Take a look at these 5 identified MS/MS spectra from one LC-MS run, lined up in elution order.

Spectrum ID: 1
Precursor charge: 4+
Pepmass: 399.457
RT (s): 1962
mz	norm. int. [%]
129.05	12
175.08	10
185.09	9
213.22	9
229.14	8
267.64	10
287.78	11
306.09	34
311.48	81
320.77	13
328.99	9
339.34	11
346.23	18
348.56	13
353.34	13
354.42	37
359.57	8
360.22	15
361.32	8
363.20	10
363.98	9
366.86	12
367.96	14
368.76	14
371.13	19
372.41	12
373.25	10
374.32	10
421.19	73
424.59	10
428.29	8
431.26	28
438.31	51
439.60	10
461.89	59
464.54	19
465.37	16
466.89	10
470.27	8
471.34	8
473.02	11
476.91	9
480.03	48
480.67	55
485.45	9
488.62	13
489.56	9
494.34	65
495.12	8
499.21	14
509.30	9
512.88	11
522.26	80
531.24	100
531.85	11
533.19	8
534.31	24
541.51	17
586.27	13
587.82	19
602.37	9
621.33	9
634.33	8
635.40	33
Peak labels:
175.08	y1 +R
306.09	y2 +M
421.19	y3 +D
534.31	y4 +L
635.40	y5 +T
367.96	y6++ +V
522.26	b4
431.26	b7++ +NQP
531.24	b9++ +VT
587.82	b10++ +L
480.67	b8++ or y8++
Sequence: LHDRNQPVTLDMR, 99%
PTMs: none
Molecular formula: C66H111N23O21S
Share of listed intensity explained: 35%
Bond coverage: 7 of 12
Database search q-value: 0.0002
Stretches of unproven order: L1-R4, N5-P7

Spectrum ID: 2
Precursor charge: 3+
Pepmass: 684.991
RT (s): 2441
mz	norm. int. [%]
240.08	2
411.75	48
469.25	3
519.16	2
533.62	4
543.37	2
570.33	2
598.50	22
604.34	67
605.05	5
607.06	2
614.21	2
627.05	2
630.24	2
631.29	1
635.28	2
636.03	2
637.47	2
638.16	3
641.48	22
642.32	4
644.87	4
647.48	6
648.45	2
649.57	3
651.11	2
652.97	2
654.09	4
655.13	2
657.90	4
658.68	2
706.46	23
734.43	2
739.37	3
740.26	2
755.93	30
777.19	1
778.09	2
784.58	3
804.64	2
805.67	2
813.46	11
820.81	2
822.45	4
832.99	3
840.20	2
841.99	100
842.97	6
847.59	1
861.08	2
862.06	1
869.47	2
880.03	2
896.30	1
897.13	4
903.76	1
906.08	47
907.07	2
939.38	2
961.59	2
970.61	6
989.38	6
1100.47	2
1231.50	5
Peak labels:
519.16	y4
822.45	y6 +FR
411.75	y6++
469.25	y7++ +D
533.62	y8++ +E
598.50	y9++ +E
706.46	y11++ +SE
755.93	y12++ +V
813.46	y13++ +D
841.99	y14++ +G
906.08	y15++ +K
604.34	y15+++
970.61	y16++ +E
647.48	y16+++
1231.50	b11
832.99	y14-H2O++
961.59	y16-H2O++
641.48	y16-H2O+++
Sequence: IEKGDVSEEEDFRLAC(+57.02)R, 99%
PTMs: carbamidomethylation on C16
Molecular formula: C85H137N25O32S
Share of listed intensity explained: 79%
Bond coverage: 11 of 16
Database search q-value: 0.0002
Stretches of unproven order: S7-E8, F12-R13, L14-R17

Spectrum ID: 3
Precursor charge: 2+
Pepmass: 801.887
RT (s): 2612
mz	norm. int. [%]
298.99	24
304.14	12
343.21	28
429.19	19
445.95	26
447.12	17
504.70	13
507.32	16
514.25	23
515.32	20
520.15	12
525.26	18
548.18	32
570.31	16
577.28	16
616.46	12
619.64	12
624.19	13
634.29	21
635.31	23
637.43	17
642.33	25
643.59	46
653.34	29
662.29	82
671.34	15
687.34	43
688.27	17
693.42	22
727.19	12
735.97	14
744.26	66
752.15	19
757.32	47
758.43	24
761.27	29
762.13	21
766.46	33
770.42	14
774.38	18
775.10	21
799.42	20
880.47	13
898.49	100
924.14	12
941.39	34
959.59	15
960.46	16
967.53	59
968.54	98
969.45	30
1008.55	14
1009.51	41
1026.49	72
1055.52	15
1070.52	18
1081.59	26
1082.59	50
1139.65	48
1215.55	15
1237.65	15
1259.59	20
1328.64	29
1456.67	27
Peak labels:
548.18	y4
662.29	y5 +N
799.42	y6 +H
898.49	y7 +V
1026.49	y8 +Q
1139.65	y9 +L
570.31	y9++
744.26	y12++ +NSF
577.28	b5
941.39	b8 +QVH
1055.52	b9 +N
1215.55	b10 +C(+57.02)
1328.64	b11 +I
1456.67	b12 +Q
880.47	y7-H2O
1008.55	y8-H2O
1009.51	y8-NH3
687.34	y11++ or b6-H2O
Sequence: DNSFLQVHNC(+57.02)IQK, 99%
PTMs: carbamidomethylation on C10
Molecular formula: C68H107N21O22S
Share of listed intensity explained: 39%
Bond coverage: 10 of 12
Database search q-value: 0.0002
Stretches of unproven order: N2-F4

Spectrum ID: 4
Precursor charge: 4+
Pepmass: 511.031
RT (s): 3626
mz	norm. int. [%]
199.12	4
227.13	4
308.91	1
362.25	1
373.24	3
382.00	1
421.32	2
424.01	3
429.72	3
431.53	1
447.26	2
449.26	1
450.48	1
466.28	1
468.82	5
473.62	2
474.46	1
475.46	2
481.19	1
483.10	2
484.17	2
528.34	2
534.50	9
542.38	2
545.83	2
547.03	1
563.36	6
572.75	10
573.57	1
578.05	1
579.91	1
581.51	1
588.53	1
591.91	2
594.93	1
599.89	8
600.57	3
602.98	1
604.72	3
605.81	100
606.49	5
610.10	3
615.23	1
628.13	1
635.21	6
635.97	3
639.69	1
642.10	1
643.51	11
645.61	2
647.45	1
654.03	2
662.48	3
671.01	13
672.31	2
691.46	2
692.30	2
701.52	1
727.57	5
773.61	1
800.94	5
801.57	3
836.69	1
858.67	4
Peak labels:
542.38	y9++
591.91	y10++ +V
671.01	y12++ +AS
727.57	y13++ +L
800.94	y14++ +F
534.50	y14+++
858.67	y15++ +D
572.75	y15+++
643.51	y17+++ +IV
227.13	b2 +LI
199.12	a2
605.81	b11++ or y16+++
Sequence: LIVDFLASVHNTDNKKLN, 99%
PTMs: none
Molecular formula: C91H149N25O28
Share of listed intensity explained: 60%
Bond coverage: 8 of 17
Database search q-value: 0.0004
Protein match: Monoacylglycerol lipase ABHD6 (Abhd6, Q8R2Y0)
Residues: 319-336
Stretches of unproven order: A7-S8, H10-N18

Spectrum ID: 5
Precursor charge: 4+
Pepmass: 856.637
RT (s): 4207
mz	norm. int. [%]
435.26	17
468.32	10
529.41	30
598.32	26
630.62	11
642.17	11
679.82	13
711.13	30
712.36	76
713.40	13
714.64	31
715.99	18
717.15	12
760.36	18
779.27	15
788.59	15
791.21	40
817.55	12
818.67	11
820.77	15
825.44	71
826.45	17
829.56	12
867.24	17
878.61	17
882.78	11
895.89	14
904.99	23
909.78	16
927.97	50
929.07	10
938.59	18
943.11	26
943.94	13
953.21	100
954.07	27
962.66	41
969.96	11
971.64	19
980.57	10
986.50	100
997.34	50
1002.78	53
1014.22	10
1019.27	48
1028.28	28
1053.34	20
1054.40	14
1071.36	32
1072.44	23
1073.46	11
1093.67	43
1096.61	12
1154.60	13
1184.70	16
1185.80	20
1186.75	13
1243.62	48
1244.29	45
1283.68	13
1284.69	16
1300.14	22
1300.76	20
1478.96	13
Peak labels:
435.26	y3 +C(+57.02)QK
598.32	y4 +Y
712.36	y5 +N
825.44	y6 +L
938.59	y7 +I
1053.34	y8 +D
630.62	b11++
878.61	b15++
971.64	b17++ +VS
1028.28	b18++ +I
1093.67	b19++ +M
791.21	b21+++ +NA
1243.62	b22++ +D
829.56	b22+++
1300.14	b23++ +I
867.24	b23+++
904.99	b24+++ +L
943.11	b25+++ +N
997.34	b26+++ +Y
962.66	b17-H2O++
1019.27	b18-H2O++
927.97	y16++ or b16++
713.40	y5 13C
826.45	y6 13C
1054.40	y8 13C
Sequence: YFHRPADGSEVM(+15.99)YDAVSIMNADILNYC(+57.02)QK, 85%
PTMs: oxidation on M12 and carbamidomethylation on C27
Molecular formula: C149H223N39O48S3
Share of listed intensity explained: 47%
Bond coverage: 11 of 28
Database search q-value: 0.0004
Stretches of unproven order: Y1-V11, M12-A15, V16-S17, N20-A21, C27-K29

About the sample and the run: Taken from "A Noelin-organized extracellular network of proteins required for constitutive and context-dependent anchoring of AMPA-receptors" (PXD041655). Species listed for the study: Mus musculus and Rattus norvegicus. The study asks how secreted Noelin (olfactomedin) proteins organize an extracellular network that anchors AMPA-type glutamate receptors. Solubilized brain membrane fractions from wild-type and Noelin knockout mice were affinity-purified with antibodies against Noelin-1, a His tag or the AMPA receptor subunits GluA1-4, and the co-purified proteins were identified by mass spectrometry. The proteins underwent trypsin digestion. Note that fragmentation was by CID. Fragment masses are of low resolution, good to about 0.5 m/z.